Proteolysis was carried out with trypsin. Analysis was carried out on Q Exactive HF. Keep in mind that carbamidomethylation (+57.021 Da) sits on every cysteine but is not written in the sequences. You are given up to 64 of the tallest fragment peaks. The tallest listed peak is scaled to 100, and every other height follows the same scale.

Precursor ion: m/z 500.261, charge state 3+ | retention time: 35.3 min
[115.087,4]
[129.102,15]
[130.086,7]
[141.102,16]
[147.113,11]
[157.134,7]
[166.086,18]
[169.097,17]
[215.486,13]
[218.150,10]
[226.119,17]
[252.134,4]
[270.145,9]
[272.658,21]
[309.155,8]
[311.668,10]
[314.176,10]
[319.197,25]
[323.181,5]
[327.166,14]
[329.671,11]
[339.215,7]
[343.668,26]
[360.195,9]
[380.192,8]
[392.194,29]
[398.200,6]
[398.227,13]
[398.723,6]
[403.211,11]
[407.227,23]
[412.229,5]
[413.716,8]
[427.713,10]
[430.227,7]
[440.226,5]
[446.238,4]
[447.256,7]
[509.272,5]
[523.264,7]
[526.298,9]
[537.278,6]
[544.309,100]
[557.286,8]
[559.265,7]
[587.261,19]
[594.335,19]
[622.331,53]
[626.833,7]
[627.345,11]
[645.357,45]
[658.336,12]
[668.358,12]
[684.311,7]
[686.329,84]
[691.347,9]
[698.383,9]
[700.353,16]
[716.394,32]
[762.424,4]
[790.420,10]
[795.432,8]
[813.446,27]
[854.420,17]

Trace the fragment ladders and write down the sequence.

The neutral mass calculated from the precursor m/z 500.261 and charge 3+ is 1497.761 Da.

The y ladder begins at 19.018 (water plus a proton) and is read from the C-terminus:
y1 147.113: +128.095 = K
y2 218.150: +71.037 = A
y3 319.197: +101.047 = T
y4 447.256: +128.059 = Q
y5 544.309: +97.053 = P
y6 645.357: +101.048 = T
y7 716.394: +71.037 = A
y8 813.446: +97.052 = P
MH+ minus the last y ion: 685.32 = an unassigned stretch

The b series is read from the N-terminus and starts from a proton (1.007):
b(n) 403.211: +402.204 = an unassigned stretch
b(n) 557.286: +154.075 = possibly G + P
b(n) 686.329: +129.043 = E
b(n) 854.420: +168.091 = possibly A + P

Result: <402.204><154.075>EPATPQTAK, incomplete where a mass is shown.

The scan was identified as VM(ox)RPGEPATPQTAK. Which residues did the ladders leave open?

402.204: VM(ox)R, 402.205 by calculation
154.075: PG, 154.074 by calculation
Calculated mass 1497.761 Da; observed 1497.761 Da.

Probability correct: 0.99
Labelled peaks: 129.102 y1-H2O, 130.086 y1-NH3, 141.102 int. PA-CO, 147.113 y1, 169.097 int. PA, 218.150 y2, 226.119 int. PQ, 270.145 b5-H2O(2+), 272.658 y5(2+), 309.155 int. TPQ-H2O, 314.176 y6-H2O(2+), 319.197 y3, 323.181 y6(2+), 327.166 int. TPQ, 339.215 b3-CH4SO, 343.668 b6(2+), 392.194 b7(2+), 398.200 int. ATPQ, 403.211 b3, 407.227 y8(2+), 427.713 b8(2+), 430.227 y4-NH3, 440.226 int. RPGE, 447.256 y4, 526.298 y5-H2O, 544.309 y5, 557.286 b5, 622.331 b6-CH4SO, 626.833 y12(2+), 627.345 y6-H2O, 645.357 y6, 658.336 a6, 668.358 y13-CH4SO(2+), 686.329 b6, 691.347 y13-H2O(2+), 698.383 y7-H2O, 700.353 y13(2+), 716.394 y7, 790.420 b8-CH4SO, 795.432 y8-H2O, 813.446 y8, 854.420 b8